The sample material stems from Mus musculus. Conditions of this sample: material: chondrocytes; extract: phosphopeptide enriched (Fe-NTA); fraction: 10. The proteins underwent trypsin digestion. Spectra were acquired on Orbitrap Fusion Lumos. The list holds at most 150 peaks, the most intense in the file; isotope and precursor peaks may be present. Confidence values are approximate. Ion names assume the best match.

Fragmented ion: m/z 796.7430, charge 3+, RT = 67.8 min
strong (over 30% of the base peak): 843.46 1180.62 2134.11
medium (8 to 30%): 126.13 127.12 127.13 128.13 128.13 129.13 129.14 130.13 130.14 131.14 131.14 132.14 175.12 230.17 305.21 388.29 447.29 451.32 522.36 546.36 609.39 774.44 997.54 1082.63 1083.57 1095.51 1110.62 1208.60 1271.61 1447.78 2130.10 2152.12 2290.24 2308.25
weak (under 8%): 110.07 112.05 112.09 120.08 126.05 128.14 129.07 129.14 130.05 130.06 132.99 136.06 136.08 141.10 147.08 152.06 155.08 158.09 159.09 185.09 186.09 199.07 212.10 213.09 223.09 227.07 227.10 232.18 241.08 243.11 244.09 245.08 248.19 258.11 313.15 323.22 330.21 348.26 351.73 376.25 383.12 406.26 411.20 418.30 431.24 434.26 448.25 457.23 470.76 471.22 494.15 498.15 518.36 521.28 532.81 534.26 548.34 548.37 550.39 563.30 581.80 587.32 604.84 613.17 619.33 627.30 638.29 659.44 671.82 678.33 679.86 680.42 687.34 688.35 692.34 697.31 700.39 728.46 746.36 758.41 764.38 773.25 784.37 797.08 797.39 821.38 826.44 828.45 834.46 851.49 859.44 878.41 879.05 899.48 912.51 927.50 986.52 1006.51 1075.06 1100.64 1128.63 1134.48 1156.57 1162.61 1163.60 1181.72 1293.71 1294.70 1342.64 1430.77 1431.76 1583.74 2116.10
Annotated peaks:
110.07 immonium H
112.09 immonium R-NH3
120.08 immonium F
126.13 reporter
127.12 reporter
127.13 reporter
128.13 reporter
128.13 reporter
128.14 reporter
129.07 AG internal
129.13 reporter
129.14 reporter
129.14 reporter
130.13 reporter
130.14 reporter
131.14 reporter
131.14 reporter
132.14 reporter
155.08 PG internal
158.09 y1-NH3
175.12 y1
185.09 PS internal
305.21 whole tag
330.21 b3++
406.26 b1
470.76 b6-H3PO4++
471.22 b5++
700.39 y5
774.44 b4
828.45 y7
843.46 b5-H3PO4
899.48 y8
986.52 y9
997.54 b7-H3PO4
1083.57 y10
1095.51 b7
1110.62 b8-H3PO4
1162.61 y11-H2O
1163.60 y11-NH3
1180.62 y11
1208.60 b8
1293.71 y12
1447.78 y14
What it could be:
* [TMTpro]-TPRDS[Phospho]PGIPPSAGAHQLFR [secure]
Modifications: a TMTpro tag on the N-terminus and phosphorylation on S5
Chemical formula: C96[13C]7H164N29[15N]2O32P
Monoisotopic mass: 2387.2072 Da
Error: -0.0 ppm
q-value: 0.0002
Protein match: Ribosomal protein S6 kinase alpha-1 (Rps6ka1, P18653)
Location: 348-366
Taxon: Mus musculus
Observed mass: 2387.207 Da
Residues whose order the peaks leave open: P2-R3, P6-G7, G13-A14, H15-F18